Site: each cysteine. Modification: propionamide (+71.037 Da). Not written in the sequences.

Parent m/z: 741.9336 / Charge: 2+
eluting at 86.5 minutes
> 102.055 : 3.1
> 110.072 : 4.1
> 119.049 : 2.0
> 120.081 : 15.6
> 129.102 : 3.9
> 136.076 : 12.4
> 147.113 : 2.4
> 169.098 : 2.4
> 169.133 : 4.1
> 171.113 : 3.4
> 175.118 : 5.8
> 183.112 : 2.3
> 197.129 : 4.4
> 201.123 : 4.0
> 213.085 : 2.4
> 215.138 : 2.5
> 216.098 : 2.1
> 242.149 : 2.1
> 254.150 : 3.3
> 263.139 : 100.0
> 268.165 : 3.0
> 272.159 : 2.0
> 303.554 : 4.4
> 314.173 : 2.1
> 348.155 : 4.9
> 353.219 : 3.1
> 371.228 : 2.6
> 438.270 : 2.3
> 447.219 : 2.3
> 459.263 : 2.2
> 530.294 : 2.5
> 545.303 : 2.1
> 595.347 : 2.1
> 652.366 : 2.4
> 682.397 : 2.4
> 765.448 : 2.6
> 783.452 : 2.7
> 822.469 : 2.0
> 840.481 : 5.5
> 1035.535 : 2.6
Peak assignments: 263.139 y2, 459.263 y4, 530.294 y5, 171.113 b2, 272.159 b3, 371.228 b4, 783.452 b8, 840.481 b9, 254.150 b3-H2O, 353.219 b4-H2O, 765.448 b8-H2O, 822.469 b9-H2O, 169.098 AP internal, 169.133 PV-CO internal, 183.112 TV-H2O internal, 197.129 PV internal, 201.123 TV internal, 215.138 IT internal, 242.149 LAG internal, 268.165 APV internal, 314.173 ELA internal, 102.055 imm(E), 120.081 imm(F)
Sequence: GITVVELAGLAPVPF 99%
Molecular formula: C71H115N15O19
Calculated monoisotopic mass: 1481.8494 Da
Mass error: +2.2 ppm
Share of listed intensity explained: 74%
Observed mass: 1481.853 Da
Termini: one end was not made by the enzyme

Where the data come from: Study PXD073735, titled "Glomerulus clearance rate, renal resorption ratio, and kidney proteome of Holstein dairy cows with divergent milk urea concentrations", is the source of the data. The sample derives from Bos taurus. Conditions of this sample: strain: German Holstein; material: kidney cortex and medulla; medium: total mixed ration, 15% crude protein. Protein digestion was performed with trypsin. Note that the instrument was Q Exactive HF.